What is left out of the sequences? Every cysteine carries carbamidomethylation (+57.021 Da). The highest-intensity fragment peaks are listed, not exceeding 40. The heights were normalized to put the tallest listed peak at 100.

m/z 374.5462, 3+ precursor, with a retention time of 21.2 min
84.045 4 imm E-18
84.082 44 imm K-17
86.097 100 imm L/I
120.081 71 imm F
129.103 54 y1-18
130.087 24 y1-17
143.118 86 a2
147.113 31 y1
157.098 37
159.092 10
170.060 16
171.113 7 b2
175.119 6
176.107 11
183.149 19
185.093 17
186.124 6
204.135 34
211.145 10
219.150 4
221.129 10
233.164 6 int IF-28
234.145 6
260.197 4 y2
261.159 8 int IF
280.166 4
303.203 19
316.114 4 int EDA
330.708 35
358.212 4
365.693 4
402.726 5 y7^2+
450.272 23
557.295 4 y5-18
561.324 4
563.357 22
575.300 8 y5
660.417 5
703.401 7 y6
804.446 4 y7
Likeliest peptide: GIFTKEDALK
Confidence: 99%
Also possible: none
PTMs: none | Calculated monoisotopic mass: 1120.6128 Da | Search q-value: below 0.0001 | Protein match: Pyruvate dehydrogenase protein X component, mitochondrial (Pdhx, Q8BKZ9) | Location: 209-218

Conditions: Material from Mus musculus was analysed. Sample conditions: strain: GAN-KP gastric cancer cells; material: extracellular vesicles from conditioned medium. Proteolytic enzyme: trypsin. These spectra were measured on Q Exactive.